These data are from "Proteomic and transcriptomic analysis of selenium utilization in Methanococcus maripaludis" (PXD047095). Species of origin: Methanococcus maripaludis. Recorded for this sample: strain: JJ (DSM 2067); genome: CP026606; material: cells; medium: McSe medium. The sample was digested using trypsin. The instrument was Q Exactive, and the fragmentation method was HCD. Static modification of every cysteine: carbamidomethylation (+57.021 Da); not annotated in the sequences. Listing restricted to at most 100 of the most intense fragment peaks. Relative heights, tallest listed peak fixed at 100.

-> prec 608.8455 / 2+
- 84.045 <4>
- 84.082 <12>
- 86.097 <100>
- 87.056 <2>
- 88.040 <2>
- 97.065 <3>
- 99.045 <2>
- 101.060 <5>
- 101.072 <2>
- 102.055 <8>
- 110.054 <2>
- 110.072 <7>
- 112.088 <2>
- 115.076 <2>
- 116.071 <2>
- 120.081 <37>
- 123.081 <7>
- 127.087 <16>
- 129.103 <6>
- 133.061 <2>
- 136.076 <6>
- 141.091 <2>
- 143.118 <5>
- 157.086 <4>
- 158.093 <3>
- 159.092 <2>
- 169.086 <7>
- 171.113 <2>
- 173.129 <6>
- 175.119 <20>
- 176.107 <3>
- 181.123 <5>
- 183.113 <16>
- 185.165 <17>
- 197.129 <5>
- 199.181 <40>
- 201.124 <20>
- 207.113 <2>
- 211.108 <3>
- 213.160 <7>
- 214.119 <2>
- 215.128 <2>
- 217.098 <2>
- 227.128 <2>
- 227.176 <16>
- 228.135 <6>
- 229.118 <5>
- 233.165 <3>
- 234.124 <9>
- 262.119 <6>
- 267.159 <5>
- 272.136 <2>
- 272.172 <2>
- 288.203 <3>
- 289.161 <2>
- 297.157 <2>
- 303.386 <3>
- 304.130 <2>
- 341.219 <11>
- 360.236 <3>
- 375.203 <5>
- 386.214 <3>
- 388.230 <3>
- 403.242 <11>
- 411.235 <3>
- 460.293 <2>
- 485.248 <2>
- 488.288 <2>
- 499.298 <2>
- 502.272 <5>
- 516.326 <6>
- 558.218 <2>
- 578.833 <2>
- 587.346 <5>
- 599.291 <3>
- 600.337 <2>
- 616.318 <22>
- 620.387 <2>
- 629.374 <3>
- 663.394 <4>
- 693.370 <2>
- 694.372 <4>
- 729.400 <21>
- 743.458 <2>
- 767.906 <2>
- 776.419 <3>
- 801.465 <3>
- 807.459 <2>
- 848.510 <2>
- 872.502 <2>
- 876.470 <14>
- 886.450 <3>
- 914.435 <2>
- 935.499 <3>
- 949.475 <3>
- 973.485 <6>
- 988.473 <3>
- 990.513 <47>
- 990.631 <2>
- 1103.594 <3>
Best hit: IINFINNVNR
Chance of being right: 99%
Elemental formula: C54H89N17O15 | Precursor mass error: +3.3 ppm | Share of listed intensity explained: 56% | Cleavages seen: 9 of 9 | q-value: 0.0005 | Measured neutral mass: 1215.676 Da | Order not shown by the fragments: none
Peak assignments: 86.097 imm L/I | 87.056 imm N | 112.088 imm R-NH3 | 120.081 imm F | 158.093 y1-NH3 | 175.119 y1 | 199.181 a2 | 214.119 internal-NV | 227.176 b2 | 228.135 internal-IN | 234.124 internal-NF-CO | 262.119 internal-NF | 272.136 y2-NH3 | 289.161 y2 | 341.219 b3 | 375.203 internal-INF | 388.230 y3 | 460.293 a4 | 485.248 y4-NH3 | 488.288 b4 | 502.272 y4 | 599.291 y5-NH3 | 600.337 p-NH3++ | 616.318 y5 | 729.400 y6 | 876.470 y7 | 973.485 y8-NH3 | 990.513 y8 | 1103.594 y9